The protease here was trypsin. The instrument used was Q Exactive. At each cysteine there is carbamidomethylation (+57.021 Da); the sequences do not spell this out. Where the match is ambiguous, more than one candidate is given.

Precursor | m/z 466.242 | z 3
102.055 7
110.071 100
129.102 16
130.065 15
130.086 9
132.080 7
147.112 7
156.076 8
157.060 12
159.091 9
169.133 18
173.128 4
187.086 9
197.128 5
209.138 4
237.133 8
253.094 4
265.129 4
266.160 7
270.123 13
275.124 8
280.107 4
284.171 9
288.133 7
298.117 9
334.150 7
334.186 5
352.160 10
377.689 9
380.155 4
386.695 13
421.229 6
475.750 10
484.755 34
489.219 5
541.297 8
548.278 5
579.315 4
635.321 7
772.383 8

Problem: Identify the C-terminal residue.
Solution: Lysine, K.

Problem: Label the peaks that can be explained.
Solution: 147.112 [y1 +K]; 284.171 [y2 +H]; 421.229 [y3 +H]; 635.321 [y5 +VD]; 772.383 [y6 +H]; 386.695 [y6^2]; 484.755 [y8^2 +PV]; 541.297 [y9^2 +I]; 129.102 [y1-H2O]; 130.086 [y1-NH3]; 266.160 [y2-H2O]; 377.689 [y6-H2O^2]; 475.750 [y8-H2O^2]; 298.117 [b2-H2O]; 102.055 [a1]; 288.133 [a2]; 169.133 [int PV-CO]; 197.128 [int PV]; 209.138 [int VH-CO]; 237.133 [int VH]; 253.094 [int DH]; 275.124 [int HH]; 334.186 [int PVH]; 352.160 [int HVD]; 489.219 [int HVDH]; 548.278 [int PVHVD]; 110.071 [H immonium]; 159.091 [W immonium]

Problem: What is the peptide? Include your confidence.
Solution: EWIPVHVDHHK
Confidence: 0.99

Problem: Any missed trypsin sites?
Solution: None present.